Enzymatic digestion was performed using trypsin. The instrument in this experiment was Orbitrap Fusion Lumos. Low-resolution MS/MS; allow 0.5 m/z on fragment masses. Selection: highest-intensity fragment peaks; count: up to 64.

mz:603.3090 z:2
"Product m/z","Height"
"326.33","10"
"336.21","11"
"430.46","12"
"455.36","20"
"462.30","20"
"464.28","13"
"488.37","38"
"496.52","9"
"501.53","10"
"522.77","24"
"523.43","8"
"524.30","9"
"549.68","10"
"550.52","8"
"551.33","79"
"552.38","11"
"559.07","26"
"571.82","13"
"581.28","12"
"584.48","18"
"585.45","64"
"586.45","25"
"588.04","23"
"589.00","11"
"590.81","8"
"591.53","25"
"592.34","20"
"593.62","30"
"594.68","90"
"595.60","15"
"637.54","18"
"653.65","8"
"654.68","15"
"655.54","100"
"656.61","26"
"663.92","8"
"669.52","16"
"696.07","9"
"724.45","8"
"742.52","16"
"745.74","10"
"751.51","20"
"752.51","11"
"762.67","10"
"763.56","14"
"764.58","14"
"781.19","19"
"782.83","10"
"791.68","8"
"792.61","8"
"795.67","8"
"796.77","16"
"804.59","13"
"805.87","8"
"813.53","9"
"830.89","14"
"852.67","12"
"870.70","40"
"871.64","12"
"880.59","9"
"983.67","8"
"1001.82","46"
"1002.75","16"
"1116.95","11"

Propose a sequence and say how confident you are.
#1 VLLESLSQMDA	almost certain, 99%

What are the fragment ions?
336.21 is y3 | 464.28 is y4 | 551.33 is y5 | 751.51 is y7 | 880.59 is y8 | 326.33 is b3 | 455.36 is b4 | 655.54 is b6 | 742.52 is b7 | 870.70 is b8 | 1001.82 is b9 | 637.54 is b6-H2O | 724.45 is b7-H2O | 852.67 is b8-H2O | 983.67 is b9-H2O | 594.68 is p-H2O++ | 552.38 is y5 iso1 | 656.61 is b6 iso1 | 752.51 is y7 iso1 | 871.64 is b8 iso1 | 1002.75 is b9 iso1

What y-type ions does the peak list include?
y3, y4, y5, y7 and y8.